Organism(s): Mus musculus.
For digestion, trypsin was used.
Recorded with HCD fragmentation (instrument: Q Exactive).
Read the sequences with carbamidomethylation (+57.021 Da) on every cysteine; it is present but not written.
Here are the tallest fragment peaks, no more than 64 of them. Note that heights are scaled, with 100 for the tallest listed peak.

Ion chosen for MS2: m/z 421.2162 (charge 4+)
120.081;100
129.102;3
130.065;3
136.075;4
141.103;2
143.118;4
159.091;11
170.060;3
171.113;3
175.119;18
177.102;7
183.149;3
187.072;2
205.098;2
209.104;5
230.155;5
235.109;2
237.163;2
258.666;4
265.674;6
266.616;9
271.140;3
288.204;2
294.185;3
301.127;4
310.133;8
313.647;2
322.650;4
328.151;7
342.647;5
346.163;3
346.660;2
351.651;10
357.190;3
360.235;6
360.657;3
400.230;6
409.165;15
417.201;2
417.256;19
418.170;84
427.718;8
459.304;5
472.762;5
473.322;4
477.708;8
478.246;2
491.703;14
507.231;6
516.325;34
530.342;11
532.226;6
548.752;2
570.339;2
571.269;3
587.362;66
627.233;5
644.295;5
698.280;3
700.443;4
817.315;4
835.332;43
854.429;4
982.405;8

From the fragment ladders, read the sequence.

At charge 4+, a precursor m/z of 421.2162 gives a neutral mass of 1680.836 Da.

Here is the y series, read from the C-terminus and starting from water plus a proton (19.018):
y1 175.119: +156.101 = R
y 417.256: +242.137 = a gap that may be E + L/I, or K + N (this step gives no order)
y 516.325: +99.069 = V
y 587.362: +71.037 = A
y 700.443: +113.081 = L/I
From the end of the y ladder to the whole peptide (MH+): 981.40 = an unassigned stretch

Here is the b series, read from the N-terminus and starting from a proton (1.007):
b2 209.104: +208.097 = a gap that may be A + H (this step gives no order)
b3 346.163: +137.059 = H
b4 417.201: +71.038 = A
b5 532.226: +115.025 = D
b 835.332: +303.106 = an unassigned stretch
b 982.405: +147.073 = F

Putting the steps together: [208.097]HAD[303.106]FLAV[242.137]R. This is not a full sequence. L stands for leucine or isoleucine, which have the same mass.

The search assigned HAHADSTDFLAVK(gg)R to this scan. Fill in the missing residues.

208.097 = HA (calculated 208.096)
303.106 = STD (calculated 303.107)
242.137 = K(gg) (calculated 242.138)
The peptide's calculated mass is 1680.833 Da.

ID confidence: confident, 99%
Matched peaks:
| m/z | ion |
|---|---|
| 175.119 | y1+ |
| 417.256 | y2+ |
| 516.325 | y3+ |
| 258.666 | y3++ |
| 587.362 | y4+ |
| 294.185 | y4++ |
| 700.443 | y5+ |
| 209.104 | b2+ |
| 346.163 | b3+ |
| 417.201 | b4+ |
| 532.226 | b5+ |
| 266.616 | b5++ |
| 310.133 | b6++ |
| 360.657 | b7++ |
| 835.332 | b8+ |
| 418.170 | b8++ |
| 982.405 | b9+ |
| 491.703 | b9++ |
| 400.230 | y2-NH3+ |
| 570.339 | y4-NH3+ |
| 328.151 | b3-H2O+ |
| 301.127 | b6-H2O++ |
| 351.651 | b7-H2O++ |
| 817.315 | b8-H2O+ |
| 409.165 | b8-H2O++ |
| 143.118 | internal AV-CO |
| 171.113 | internal AV |
| 187.072 | internal AD |
| 120.081 | imm(F) |